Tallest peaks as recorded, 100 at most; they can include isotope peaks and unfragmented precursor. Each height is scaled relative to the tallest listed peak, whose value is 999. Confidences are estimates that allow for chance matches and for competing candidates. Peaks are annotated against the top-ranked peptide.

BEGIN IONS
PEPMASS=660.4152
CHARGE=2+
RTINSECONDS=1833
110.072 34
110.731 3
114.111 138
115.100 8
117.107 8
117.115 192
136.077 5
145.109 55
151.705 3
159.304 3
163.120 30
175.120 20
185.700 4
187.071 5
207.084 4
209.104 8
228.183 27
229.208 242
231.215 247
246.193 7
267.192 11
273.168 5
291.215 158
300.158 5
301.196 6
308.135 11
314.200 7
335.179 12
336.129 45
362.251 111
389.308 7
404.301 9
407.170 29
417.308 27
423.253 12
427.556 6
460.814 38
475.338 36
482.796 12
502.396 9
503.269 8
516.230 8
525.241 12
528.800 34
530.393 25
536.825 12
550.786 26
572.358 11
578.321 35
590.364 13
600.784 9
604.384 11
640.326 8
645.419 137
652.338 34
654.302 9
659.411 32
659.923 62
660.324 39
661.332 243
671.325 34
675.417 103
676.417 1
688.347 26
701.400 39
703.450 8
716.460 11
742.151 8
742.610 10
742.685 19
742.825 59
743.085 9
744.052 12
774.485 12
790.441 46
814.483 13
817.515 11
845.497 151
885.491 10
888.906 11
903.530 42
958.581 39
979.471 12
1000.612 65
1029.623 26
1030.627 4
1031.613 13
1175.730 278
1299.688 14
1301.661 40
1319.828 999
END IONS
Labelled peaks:
m/z 291.215: y1
m/z 362.251: y2
m/z 475.338: y3
m/z 604.384: y4
m/z 675.417: y5
m/z 790.441: y6
m/z 903.530: y7
m/z 417.308: b1
m/z 530.393: b2
m/z 645.419: b3
m/z 716.460: b4
m/z 845.497: b5
m/z 423.253: b5++
m/z 958.581: b6
m/z 1029.623: b7
m/z 389.308: a1
m/z 502.396: a2
m/z 1319.828: p
m/z 300.158: internal-IDA
m/z 145.109: cleaved tag
m/z 114.111: reporter
m/z 117.107: reporter
m/z 117.115: reporter
m/z 676.417: y5 13C
m/z 1030.627: b7 13C
What it could be:
- (itraq4)-K(itraq4)IDAEIAK(itraq4) | high
Formula: C51[13C]9H106N13[15N]3O16; Precursor mass error: -2.1 ppm; Share of listed intensity explained: 52%; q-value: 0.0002; Protein match: Phage associated protein (E8M63_09510, A0A1D3H5G5); Position in protein: 35-42; Residues whose order the peaks leave open: none

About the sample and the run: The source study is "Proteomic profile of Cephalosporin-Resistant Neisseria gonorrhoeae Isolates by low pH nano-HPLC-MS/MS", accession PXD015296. Origin (species): Neisseria gonorrhoeae. Sample conditions: material: cells; medium: GC agar; time: 20 h growth; extract: whole-cell lysate, tryptic peptides; itraq channels: reference strain ATCC 49226 (114) and three cephalosporin-resistant clinical isolates (115, 116, 117). Enzyme used for proteolysis: trypsin. Spectra were acquired on Q Exactive.